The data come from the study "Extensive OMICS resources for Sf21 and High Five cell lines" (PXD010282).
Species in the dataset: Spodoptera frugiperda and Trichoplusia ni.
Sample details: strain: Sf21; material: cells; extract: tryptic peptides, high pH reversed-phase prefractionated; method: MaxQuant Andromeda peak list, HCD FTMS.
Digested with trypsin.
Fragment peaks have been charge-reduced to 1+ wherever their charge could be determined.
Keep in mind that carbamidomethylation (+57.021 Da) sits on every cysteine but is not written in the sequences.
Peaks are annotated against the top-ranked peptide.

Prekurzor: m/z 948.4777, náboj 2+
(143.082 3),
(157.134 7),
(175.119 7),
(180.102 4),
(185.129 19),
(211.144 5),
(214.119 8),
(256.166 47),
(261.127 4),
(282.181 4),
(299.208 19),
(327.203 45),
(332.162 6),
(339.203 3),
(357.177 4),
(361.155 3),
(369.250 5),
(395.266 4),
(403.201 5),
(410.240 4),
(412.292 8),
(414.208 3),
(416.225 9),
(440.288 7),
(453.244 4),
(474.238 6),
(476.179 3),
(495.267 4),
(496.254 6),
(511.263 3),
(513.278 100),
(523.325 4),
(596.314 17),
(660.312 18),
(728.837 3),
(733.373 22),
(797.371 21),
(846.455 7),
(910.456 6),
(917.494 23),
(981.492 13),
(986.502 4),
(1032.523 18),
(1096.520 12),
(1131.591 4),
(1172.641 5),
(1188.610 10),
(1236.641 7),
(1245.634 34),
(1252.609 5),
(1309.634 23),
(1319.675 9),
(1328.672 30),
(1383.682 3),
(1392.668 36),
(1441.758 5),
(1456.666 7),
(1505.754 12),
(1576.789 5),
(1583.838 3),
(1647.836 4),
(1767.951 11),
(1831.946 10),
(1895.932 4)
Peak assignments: 175.119 [y1], 416.225 [y4], 513.278 [y5], 660.312 [y6], 797.371 [y7], 910.456 [y8], 981.492 [y9], 1096.520 [y10], 1252.609 [y12], 1309.634 [y13], 1456.666 [y14], 728.837 [y14(2+)], 185.129 [b2], 256.166 [b3], 327.203 [b4], 440.288 [b5], 986.502 [b11], 1236.641 [b13], 1383.682 [b14], 495.267 [y5-H2O], 496.254 [y5-NH3], 596.314 [y6-CH4SO], 733.373 [y7-CH4SO], 846.455 [y8-CH4SO], 917.494 [y9-CH4SO], 1032.523 [y10-CH4SO], 1131.591 [y11-CH4SO], 1188.610 [y12-CH4SO], 1245.634 [y13-CH4SO], 1392.668 [y14-CH4SO], 1505.754 [y15-CH4SO], 1576.789 [y16-CH4SO], 1647.836 [y17-CH4SO], 523.325 [b6-CH4SO], 1172.641 [b13-CH4SO], 1319.675 [b14-CH4SO], 157.134 [a2], 299.208 [a4], 412.292 [a5], 143.082 [internal-AA], 214.119 [internal-AAA], 261.127 [internal-IM(+15.99)], 332.162 [internal-AIM(+15.99)], 361.155 [internal-M(+15.99)GGV], 403.201 [internal-AAIM(+15.99)]
Proposed sequence: LAAAIM(+15.99)GGVDAIHM(+15.99)PPGSR
Est. probability: 0.99
Mass error: +0.8 ppm
Intensity explained: 85%
Neutral mass: 1894.941 Da
Residues whose order the peaks leave open: L1-A2, G8-V9, P16-S18